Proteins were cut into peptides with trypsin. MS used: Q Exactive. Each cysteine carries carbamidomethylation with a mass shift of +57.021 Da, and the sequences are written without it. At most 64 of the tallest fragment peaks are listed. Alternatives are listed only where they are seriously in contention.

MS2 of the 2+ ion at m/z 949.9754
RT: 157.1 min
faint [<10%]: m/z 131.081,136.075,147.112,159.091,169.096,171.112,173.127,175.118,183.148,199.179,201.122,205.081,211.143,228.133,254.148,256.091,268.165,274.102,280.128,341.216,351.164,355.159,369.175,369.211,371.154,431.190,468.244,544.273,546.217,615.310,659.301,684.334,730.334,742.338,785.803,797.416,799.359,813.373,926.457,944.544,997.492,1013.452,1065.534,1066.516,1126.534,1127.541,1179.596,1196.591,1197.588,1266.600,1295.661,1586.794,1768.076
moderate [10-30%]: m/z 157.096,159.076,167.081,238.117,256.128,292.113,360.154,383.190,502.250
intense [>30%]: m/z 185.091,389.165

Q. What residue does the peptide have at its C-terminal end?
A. Aspartate [D].

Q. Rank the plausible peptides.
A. EAPAVDPFDALASILPSAD
Estimated confidence: 0.99

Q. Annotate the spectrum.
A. 205.081 y2, 238.117 internal-PSA-H2O, 256.128 internal-PSA, 268.165 internal-PAV, 274.102 y3-H2O, 280.128 b3-H2O, 292.113 y3, 351.164 b4-H2O, 360.154 internal-DPF, 369.175 b4, 369.211 internal-LPSA, 371.154 y4-H2O, 383.190 internal-PAVD, 389.165 y4, 431.190 internal-PFDA, 468.244 b5, 502.250 y5, 544.273 internal-PFDAL, 615.310 internal-PFDALA, 1013.452 b10, 1126.534 b11, 1127.541 b11+i, 1266.600 b13-H2O

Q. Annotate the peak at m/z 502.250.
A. The peak at m/z 502.250 belongs to y5, i.e. the last 5 residues (LPSAD), charge 1+.

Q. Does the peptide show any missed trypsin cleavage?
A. Zero.

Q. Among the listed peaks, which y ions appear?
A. y2, y3, y4 and y5.